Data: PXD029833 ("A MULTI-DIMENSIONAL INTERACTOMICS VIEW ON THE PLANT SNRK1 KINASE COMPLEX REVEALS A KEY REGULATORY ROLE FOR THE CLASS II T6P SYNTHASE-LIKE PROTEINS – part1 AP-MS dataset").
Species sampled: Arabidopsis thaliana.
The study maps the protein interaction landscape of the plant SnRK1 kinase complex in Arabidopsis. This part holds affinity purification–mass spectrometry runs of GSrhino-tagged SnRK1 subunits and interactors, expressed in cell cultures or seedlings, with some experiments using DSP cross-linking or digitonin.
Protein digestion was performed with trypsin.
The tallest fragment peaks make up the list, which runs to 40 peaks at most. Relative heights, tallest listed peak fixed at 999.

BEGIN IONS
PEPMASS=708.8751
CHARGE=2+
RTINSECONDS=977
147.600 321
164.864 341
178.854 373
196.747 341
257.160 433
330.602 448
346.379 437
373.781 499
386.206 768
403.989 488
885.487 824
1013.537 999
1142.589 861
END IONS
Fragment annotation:
- 257.160: y2-H2O
- 386.206: y3-H2O
- 885.487: b8
- 1013.537: b9
- 1142.589: b10
Top hit: RVLDSNTVQEQK, good, 90%
PTMs: none | Chemical formula: C58H101N19O22 | Share of listed intensity explained: 54% | Cleavages seen: 3 of 11 | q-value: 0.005 | Precursor neutral mass: 1415.736 Da | Order not shown by the fragments: R1-V8, Q11-K12